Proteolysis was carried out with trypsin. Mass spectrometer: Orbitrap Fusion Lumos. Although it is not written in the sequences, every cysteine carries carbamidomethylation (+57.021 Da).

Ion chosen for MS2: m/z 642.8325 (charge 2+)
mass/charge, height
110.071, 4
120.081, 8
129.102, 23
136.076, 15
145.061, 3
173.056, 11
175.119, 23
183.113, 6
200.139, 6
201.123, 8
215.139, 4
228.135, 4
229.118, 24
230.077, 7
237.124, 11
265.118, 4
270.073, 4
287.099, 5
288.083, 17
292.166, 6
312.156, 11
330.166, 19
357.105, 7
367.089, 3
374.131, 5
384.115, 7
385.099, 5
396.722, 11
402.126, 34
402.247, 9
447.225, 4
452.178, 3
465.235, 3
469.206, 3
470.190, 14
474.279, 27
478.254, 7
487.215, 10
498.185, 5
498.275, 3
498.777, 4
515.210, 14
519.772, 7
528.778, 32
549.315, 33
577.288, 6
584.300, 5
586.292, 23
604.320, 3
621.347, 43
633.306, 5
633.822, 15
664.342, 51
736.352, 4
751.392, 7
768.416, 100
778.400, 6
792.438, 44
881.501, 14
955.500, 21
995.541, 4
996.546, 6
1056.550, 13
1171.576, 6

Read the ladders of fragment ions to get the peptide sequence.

Precursor m/z 642.8325 at 2+ works out to 1283.650 Da neutral mass.

Start at 19.018 (water plus a proton) and follow the y series from the C-terminus:
y1 175.119: +156.101 = R
y? 402.247: +227.128 = perhaps A + R, or L/I + N, or Q + V (order unknown)
y? 549.315: +147.068 = F
y? 664.342: +115.027 = D
y? 792.438: +128.096 = K
y? 955.500: +163.062 = Y
y? 1056.550: +101.050 = T
y? 1171.576: +115.026 = D
Subtracting the last y ion from MH+: 113.08 = L/I

b ladder from the N-terminus, baseline proton = 1.007:
b2 229.118: +228.111 = perhaps D + L/I, or E + V, or M + P (order unknown)
b3 330.166: +101.048 = T
b? 736.352: +406.186 = unidentified residues

Partial sequence: LDTYKDF[227.128 Da]R. Any L could be I.

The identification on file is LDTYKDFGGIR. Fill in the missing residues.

227.128: GGI, 227.127 by calculation
Peptide mass: 1283.651 Da (calculated).

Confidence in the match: 99%
Fragment ions: 120.081 -> imm(F), 136.076 -> imm(Y), 175.119 -> y1, 201.123 -> a2, 228.135 -> int(GGI), 229.118 -> b2, 237.124 -> int(TY-CO), 265.118 -> int(TY), 292.166 -> int(YK), 312.156 -> b3-H2O, 330.166 -> b3, 396.722 -> y7^2+, 402.247 -> y4, 478.254 -> y8^2+, 519.772 -> y9-H2O^2+, 528.778 -> y9^2+, 549.315 -> y5, 577.288 -> y10-H2O^2+, 586.292 -> y10^2+, 633.822 -> precursor-H2O^2+, 664.342 -> y6, 736.352 -> b6, 792.438 -> y7, 955.500 -> y8, 1056.550 -> y9, 1171.576 -> y10
Probable second peptide in the scan: DGDNIFFGNKR [z=2] - 173.056 -> b2, 288.083 -> b3, 402.126 -> b4, 474.279 -> y4, 515.210 -> b5, 621.347 -> y5, 768.416 -> y6, 881.501 -> y7, 995.541 -> y8